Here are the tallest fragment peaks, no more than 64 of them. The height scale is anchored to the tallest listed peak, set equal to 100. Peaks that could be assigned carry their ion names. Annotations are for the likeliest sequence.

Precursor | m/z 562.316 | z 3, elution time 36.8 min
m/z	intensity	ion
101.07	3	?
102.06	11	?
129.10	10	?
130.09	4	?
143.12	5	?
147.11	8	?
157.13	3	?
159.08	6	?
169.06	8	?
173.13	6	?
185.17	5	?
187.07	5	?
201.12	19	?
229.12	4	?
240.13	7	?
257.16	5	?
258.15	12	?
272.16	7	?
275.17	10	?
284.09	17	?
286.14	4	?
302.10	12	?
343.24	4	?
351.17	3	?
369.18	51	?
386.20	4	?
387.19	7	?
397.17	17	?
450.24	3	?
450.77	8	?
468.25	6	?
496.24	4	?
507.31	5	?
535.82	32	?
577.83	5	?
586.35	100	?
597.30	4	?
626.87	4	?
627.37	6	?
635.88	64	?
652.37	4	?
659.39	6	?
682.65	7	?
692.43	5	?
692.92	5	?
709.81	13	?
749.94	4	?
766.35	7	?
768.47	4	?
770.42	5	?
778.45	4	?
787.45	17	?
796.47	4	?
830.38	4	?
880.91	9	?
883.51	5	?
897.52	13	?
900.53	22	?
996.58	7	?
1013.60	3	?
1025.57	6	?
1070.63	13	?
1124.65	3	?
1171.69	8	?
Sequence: no confident match

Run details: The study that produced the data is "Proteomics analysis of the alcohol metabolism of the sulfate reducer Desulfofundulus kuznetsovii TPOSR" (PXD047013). Organism of origin: Desulfofundulus sp. TPOSR. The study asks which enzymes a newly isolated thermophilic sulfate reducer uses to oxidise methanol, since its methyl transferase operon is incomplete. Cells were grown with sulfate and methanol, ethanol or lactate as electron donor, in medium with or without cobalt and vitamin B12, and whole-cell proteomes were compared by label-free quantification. Recorded for this sample: strain: TPOSR (DSM 110707); genome: GCF_011393055.1; material: cells; treatment: lactate (20 mM) as electron donor; time: mid-exponential phase. Peptides were produced with trypsin as the protease. Run on Orbitrap Exploris 480, fragmented with HCD.